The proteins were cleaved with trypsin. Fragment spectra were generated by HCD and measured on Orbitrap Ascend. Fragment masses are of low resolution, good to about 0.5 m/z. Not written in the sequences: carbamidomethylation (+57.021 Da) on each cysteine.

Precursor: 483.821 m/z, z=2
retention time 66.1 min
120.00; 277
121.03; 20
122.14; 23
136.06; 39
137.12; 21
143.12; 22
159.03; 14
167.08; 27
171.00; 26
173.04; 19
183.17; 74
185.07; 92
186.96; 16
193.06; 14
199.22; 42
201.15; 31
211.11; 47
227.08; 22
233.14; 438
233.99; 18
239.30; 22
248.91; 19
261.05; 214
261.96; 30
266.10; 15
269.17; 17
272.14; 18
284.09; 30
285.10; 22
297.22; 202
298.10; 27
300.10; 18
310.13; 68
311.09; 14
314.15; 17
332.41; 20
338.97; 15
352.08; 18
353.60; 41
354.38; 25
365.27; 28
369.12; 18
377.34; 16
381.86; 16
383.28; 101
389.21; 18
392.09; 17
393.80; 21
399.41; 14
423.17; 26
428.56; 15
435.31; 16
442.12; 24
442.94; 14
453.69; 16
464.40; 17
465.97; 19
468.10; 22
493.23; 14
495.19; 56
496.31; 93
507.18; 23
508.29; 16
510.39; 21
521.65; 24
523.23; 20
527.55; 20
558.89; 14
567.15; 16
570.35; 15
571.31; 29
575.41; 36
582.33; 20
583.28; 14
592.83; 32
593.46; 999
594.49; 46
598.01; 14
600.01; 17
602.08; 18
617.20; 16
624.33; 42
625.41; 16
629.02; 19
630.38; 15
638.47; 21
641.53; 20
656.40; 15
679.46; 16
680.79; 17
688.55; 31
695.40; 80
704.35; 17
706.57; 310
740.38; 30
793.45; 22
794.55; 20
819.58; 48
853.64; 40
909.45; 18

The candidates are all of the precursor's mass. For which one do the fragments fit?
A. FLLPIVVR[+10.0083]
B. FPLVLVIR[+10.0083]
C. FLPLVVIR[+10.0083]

A
Matching b and y ions: 11 for A, 5 for B and 9 for C.

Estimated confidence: firm
Peak identities: y1-H2O at 167.08; y1 at 185.07; a2 at 233.14; b2 at 261.05; y2 at 284.09; y5 2+ at 297.22; y3-H2O at 365.27; y3 at 383.28; y4 at 496.31; y5 at 593.46; y5 13C at 594.49; y6 at 706.57; y7 at 819.58